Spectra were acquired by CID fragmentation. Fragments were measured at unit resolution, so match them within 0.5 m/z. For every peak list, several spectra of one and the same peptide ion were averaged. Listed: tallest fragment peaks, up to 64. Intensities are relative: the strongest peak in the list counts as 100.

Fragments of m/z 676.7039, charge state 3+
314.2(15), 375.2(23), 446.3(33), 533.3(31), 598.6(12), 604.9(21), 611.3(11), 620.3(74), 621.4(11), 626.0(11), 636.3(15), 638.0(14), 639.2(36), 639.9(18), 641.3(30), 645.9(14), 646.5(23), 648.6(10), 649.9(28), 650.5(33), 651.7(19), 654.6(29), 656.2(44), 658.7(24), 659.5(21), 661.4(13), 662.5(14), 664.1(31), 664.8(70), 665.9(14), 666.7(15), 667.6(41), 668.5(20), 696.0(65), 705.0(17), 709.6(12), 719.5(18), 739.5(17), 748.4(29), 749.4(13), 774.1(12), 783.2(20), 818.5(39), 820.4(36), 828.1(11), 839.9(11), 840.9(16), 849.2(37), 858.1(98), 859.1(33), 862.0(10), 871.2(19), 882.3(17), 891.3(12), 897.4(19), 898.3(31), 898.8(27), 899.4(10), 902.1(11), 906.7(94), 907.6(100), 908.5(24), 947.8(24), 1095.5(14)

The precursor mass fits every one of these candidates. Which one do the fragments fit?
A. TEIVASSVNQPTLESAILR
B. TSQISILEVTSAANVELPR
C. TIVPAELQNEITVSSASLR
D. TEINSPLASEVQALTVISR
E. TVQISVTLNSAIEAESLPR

Option C, TIVPAELQNEITVSSASLR. Matching b and y ions: 3 for A, 0 for B, 13 for C, 2 for D and 1 for E.

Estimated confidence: 0.99
Labelled peaks:
314.2: b3
375.2: y3
446.3: y4
533.3: y5
604.9: b11++
611.3: b6
620.3: y6
621.4: y6 isotope
646.5: b12-H2O++
696.0: b13-H2O++
705.0: b13++
709.6: y13++
719.5: y7
739.5: b14-H2O++
748.4: b14++
774.1: y14++
818.5: b16-H2O++
820.4: y8
858.1: y16++
871.2: b17++
907.6: y17++
1095.5: b10